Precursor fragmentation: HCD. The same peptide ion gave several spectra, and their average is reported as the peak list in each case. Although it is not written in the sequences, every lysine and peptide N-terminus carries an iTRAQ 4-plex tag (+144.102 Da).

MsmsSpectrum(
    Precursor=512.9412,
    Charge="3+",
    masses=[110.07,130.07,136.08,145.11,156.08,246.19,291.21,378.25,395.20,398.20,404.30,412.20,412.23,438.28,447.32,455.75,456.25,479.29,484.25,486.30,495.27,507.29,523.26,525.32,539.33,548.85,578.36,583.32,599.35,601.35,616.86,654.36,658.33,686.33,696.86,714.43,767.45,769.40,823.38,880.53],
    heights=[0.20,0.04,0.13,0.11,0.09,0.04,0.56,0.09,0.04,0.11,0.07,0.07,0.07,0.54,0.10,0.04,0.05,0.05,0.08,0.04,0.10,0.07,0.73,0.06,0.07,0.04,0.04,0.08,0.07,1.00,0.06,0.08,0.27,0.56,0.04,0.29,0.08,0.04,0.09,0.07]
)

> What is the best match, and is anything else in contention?
SYQYHIYFK
Assignment confidence: 0.99

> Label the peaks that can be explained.
110.07 immonium H
136.08 immonium Y
145.11 whole tag
291.21 y1+
395.20 b2+
412.20 b5++
438.28 y2+
495.27 a3+
523.26 b3+
601.35 y3+
658.33 a4+
686.33 b4+
714.43 y4+
823.38 b5+

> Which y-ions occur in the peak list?
y1, y2, y3 and y4.